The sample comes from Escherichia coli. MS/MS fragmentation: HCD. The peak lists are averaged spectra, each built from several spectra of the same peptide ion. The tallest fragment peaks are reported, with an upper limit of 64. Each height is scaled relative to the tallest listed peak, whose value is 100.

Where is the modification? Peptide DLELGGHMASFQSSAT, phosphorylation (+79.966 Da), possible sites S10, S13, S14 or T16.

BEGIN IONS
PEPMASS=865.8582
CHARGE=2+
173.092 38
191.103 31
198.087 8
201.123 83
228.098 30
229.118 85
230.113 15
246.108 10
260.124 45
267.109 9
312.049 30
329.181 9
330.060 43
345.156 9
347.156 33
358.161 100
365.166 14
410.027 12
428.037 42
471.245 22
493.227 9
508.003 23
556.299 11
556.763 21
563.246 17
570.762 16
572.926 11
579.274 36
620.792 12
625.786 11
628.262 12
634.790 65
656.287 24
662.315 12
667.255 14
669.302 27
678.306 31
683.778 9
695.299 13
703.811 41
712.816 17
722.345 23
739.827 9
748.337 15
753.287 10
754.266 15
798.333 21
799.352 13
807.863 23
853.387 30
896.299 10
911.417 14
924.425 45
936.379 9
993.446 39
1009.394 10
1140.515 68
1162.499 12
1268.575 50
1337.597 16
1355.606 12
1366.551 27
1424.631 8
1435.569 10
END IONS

For y4 at 365.166, y5 at 493.227 and b12 at 1366.551, S10 gives a match and placement on S13 gives none. y4 at 365.166, y5 at 493.227 and b12 at 1366.551: consistent with S10, not with S14. The ions y2 at 191.103, y4 at 365.166 and b12 at 1366.551 fit S10 and not T16. So it is S10: DLELGGHMAS(+79.97)FQSSAT.

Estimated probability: 0.99
Fragment annotation:
173.09 y2-H2O
191.10 y2
201.12 a2
228.10 SSA-H2O internal
229.12 b2
246.11 SSA internal
260.12 y3-H2O
347.16 y4-H2O
358.16 b3
365.17 y4
471.25 b4
493.23 y5
570.76 b11-H3PO4^2
634.79 b12-H3PO4^2
678.31 b13-H3PO4^2
683.78 b12^2
722.35 b7
853.39 b8
924.43 b9
993.45 b10-H3PO4
1140.52 b11-H3PO4
1162.50 y12-H3PO4
1268.58 b12-H3PO4
1355.61 b13-H3PO4
1366.55 b12
1435.57 b13-H2O